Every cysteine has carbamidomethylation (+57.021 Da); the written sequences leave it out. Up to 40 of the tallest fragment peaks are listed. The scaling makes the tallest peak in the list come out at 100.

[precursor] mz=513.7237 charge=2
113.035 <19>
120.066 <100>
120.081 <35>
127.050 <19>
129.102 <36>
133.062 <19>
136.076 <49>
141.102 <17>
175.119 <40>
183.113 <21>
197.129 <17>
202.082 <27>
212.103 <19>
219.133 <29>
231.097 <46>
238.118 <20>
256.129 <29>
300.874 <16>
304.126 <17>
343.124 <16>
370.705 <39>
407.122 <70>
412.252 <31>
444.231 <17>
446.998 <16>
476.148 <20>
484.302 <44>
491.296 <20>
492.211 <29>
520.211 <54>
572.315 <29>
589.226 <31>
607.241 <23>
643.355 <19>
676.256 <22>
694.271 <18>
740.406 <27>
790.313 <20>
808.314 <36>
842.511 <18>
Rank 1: M[+15.9949]SGDLSSNVT
Estimated probability: 99%
Formula: C39H67N11O19S
Intensity explained: 38%
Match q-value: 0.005
Source protein: Keratin, type II cytoskeletal 2 epidermal (KRT2, P35908)
Position in protein: 491-500
Precursor neutral mass: 1025.433 Da
Cleavage: one end was not made by the enzyme
Assignments:
  120.066 y(1)
  219.133 y(2)
  407.122 b(4)
  520.211 b(5)
  607.241 b(6)
  694.271 b(7)
  808.314 b(8)
  343.124 b(4)-CH4SO
  589.226 b(6)-H2O
  676.256 b(7)-H2O
  790.313 b(8)-H2O
  492.211 a(5)

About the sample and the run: In terms of species, the sample is from Homo sapiens. Protease used: trypsin. The measurements used Orbitrap Exploris 480 as the mass spectrometer and HCD for fragmentation.